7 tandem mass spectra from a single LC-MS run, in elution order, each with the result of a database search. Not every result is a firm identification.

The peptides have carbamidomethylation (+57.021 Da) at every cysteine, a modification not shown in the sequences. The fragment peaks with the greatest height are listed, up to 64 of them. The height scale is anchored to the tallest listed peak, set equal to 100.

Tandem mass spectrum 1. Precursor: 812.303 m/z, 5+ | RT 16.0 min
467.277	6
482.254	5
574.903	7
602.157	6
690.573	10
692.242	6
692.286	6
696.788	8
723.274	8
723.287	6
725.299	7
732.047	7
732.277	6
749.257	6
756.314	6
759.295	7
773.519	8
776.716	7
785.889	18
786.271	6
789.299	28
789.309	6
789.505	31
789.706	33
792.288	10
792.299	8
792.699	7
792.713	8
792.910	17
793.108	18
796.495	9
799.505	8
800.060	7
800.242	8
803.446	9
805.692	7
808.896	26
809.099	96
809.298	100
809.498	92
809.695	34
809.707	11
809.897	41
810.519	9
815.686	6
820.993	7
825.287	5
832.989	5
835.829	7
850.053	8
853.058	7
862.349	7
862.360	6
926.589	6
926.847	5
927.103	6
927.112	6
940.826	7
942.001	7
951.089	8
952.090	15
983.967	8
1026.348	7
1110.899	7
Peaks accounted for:
* 723.274 = y12-H3PO4 2+
* 792.699 = precursor-H3PO4 5+
* 799.505 = precursor-CH4SO 5+
* 808.896 = precursor-NH3 5+
* 809.099 = precursor-NH3 5+ iso1
* 809.298 = precursor-NH3 5+ iso2
* 809.498 = precursor-NH3 5+ iso3
Putative peptide: QKPES[Phospho]DDDSDRENKGEDTEMQNDSFHSDS[Phospho]HM[Oxidation]DR 0.10 / QKPES[Phospho]DDDSDRENKGEDTEMQNDSFHS[Phospho]DSHM[Oxidation]DR 0.10 / QKPESDDDS[Phospho]DRENKGEDTEMQNDSFHSDS[Phospho]HM[Oxidation]DR 0.05

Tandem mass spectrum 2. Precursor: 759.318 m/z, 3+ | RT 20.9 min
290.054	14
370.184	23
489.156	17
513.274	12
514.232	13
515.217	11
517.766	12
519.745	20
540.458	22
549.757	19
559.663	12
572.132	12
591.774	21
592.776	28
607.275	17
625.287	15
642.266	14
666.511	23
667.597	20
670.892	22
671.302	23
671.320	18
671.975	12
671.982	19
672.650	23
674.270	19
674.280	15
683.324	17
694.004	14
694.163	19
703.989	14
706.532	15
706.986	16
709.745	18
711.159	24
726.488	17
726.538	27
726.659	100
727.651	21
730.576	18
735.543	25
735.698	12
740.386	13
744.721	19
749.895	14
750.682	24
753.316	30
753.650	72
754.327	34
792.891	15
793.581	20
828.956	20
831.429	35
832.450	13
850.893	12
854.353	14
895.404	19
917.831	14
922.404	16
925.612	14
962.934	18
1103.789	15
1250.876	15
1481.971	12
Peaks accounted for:
* 831.429 = y9
* 850.893 = y16 2+
* 962.934 = y18 2+ +HS
* 671.302 = y19 3+ +S
* 489.156 = b4
* 922.404 = b9-H3PO4
* 674.280 = b12-H3PO4 2+
* 726.659 = precursor-H3PO4 3+
* 753.316 = precursor-H2O 3+
* 753.650 = precursor-NH3 3+
Putative peptide: S[Phospho]PSHSSSNRPFT[Phospho]PPTSTGGSK 0.50 / S[Phospho]PSHSS[Phospho]SNRPFTPPTSTGGSK 0.10 / SPS[Phospho]HSSSNRPFT[Phospho]PPTSTGGSK 0.10 / S[Phospho]PSHSSS[Phospho]NRPFTPPTSTGGSK 0.10

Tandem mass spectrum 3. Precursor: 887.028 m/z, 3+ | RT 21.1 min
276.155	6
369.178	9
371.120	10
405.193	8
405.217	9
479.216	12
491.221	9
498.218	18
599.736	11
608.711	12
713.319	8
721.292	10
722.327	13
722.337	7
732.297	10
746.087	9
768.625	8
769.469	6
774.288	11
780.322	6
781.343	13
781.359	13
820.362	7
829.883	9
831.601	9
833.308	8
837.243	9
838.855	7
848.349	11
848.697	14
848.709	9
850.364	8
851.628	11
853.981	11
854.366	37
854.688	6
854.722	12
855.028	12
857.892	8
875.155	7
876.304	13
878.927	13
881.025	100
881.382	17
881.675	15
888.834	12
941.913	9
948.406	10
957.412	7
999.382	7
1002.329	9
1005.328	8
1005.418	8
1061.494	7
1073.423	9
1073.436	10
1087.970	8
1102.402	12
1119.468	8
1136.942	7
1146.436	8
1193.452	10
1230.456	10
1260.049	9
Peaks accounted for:
* 276.155 = y2 +EK
* 405.193 = y3 +E
* 1002.329 = y8
* 608.711 = y10 2+ +DV
* 1136.942 = y19 2+
* 732.297 = b6
* 722.327 = b12 2+
* 857.892 = b15 2+ +DVG
* 1087.970 = y19-H3PO4 2+
* 369.178 = b3-H2O
* 498.218 = b4-H2O
* 957.412 = b8-H2O
* 479.216 = b8-H2O 2+
* 713.319 = b12-H2O 2+
* 820.362 = b14-H2O 2+
* 854.366 = precursor-H3PO4 3+
* 881.025 = precursor-H2O 3+
Putative peptide: EEKESEDKPEIEDVGS[Phospho]DEEEEK 0.90
Modified residues: phosphorylation on S16 | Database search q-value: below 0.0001 | Protein match: Heat shock protein HSP 90-alpha (HSP90AA1, P07900) | Protein positions: 248-269

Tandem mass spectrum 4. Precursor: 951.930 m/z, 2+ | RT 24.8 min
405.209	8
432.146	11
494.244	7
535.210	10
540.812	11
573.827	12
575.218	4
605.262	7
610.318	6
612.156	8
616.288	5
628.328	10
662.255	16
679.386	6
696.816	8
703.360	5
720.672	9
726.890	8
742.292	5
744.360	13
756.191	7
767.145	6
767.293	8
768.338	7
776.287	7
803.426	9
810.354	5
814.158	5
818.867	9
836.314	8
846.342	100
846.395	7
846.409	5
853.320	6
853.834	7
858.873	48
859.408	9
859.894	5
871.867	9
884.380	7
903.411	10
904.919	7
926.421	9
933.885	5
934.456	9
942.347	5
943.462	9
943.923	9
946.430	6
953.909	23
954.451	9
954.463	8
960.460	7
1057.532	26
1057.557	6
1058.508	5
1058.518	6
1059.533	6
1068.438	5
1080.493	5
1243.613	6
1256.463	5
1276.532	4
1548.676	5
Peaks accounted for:
* 575.218 = y4
* 662.255 = y5 +S
* 846.342 = y7 +PS
* 1548.676 = y14
* 810.354 = y15 2+ +A
* 858.873 = y16 2+ +P
* 628.328 = b7
* 1057.532 = b11
* 610.318 = b7-H2O
* 926.421 = b10-H2O
Putative peptide: VSPASSVDSNIPSSQGY[Phospho]K 0.85
Modified residues: phosphorylation on Y17 | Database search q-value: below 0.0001 | Protein match: AF4/FMR2 family member 4 (AFF4, Q9UHB7) | Protein positions: 486-503

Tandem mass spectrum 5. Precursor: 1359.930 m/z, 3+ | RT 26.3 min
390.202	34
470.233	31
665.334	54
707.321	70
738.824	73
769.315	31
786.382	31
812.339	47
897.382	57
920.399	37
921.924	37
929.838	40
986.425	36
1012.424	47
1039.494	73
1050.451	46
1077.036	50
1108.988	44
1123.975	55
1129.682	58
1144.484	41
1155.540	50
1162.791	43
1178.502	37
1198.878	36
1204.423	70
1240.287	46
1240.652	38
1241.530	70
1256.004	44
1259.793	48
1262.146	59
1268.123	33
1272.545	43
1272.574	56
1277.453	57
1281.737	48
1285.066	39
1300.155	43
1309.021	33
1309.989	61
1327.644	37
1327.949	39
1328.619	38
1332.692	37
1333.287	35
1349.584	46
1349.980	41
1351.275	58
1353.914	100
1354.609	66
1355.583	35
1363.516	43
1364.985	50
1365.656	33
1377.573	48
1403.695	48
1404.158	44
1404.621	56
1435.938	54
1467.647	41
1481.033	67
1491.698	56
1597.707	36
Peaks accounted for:
* 390.202 = y3 +ENK
* 707.321 = y6 +TSE
* 1327.644 = y12
* 1241.530 = y22 2+
* 1467.647 = y26 2+
* 470.233 = b4
* 986.425 = b9
* 1144.484 = b11 +GT
* 1272.545 = b12 +Q
* 738.824 = y13-H2O 2+
* 1354.609 = y25-H3PO4 2+
* 769.315 = b7-NH3
* 897.382 = b8-H2O
* 1353.914 = precursor-H2O 3+
Putative peptide: NVQQDNSEAGTQPQVQTDAQQTSQS[Phospho]PPSPELTSEENK 0.45 / NVQQDNSEAGTQPQVQTDAQQTS[Phospho]QSPPSPELTSEENK 0.10

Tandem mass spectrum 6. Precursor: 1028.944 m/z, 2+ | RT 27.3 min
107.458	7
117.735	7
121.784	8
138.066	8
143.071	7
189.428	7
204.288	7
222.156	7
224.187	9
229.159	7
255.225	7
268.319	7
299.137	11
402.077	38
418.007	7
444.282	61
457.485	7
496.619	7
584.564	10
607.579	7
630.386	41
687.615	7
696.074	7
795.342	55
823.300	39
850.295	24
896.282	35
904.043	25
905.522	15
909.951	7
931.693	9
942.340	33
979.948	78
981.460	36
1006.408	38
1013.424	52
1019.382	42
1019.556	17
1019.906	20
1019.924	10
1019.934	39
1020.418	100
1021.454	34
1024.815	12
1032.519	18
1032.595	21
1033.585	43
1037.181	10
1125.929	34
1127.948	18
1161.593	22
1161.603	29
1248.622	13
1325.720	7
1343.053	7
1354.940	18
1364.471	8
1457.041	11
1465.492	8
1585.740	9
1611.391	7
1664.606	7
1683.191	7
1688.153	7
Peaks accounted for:
* 444.282 = y4
* 630.386 = y6 +SV
* 1161.603 = y11
* 1248.622 = y12 +S
* 896.282 = b8
* 402.077 = b3-NH3
* 979.948 = precursor-H3PO4 2+
* 1019.934 = precursor-H2O 2+
* 1020.418 = precursor-NH3 2+
Putative peptide: NHS[Phospho]DSSTSESEVSSVSPLK 0.35 / NHSDS[Phospho]STSESEVSSVSPLK 0.15

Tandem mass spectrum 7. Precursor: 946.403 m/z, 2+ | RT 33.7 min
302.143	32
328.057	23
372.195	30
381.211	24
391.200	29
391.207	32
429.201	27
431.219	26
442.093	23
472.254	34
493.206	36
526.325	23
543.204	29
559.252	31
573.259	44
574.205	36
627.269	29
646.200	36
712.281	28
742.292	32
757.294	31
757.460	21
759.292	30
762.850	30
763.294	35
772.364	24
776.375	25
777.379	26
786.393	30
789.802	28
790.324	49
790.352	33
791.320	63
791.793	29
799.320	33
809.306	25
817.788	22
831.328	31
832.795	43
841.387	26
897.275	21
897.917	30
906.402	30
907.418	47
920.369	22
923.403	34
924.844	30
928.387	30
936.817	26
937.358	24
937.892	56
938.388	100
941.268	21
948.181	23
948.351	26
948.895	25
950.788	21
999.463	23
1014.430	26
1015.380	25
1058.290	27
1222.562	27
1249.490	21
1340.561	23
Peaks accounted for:
* 381.211 = y3 +FSK
* 772.364 = y6 +EFD
* 1015.380 = y7 +Y[Phospho]
* 776.375 = b6
* 1249.490 = b9 +TY[Phospho]E
* 937.892 = precursor-NH3 2+
* 938.388 = precursor-NH3 2+ iso1
Putative peptide: VRENNYTY[Phospho]EFDFSK 0.65 / VRENNYT[Phospho]YEFDFSK 0.20
Protein match: tRNA (guanine(37)-N(1))-methyltransferase (TRMT5, Q32P41) | Protein positions: 265-278

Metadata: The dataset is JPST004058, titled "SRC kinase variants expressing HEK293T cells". The analysed material came from Homo sapiens. Recorded for this sample: strain: HEK293T; material: cell lysate; extract: TiO2 phosphopeptide enrichment. Proteolysis was carried out with trypsin.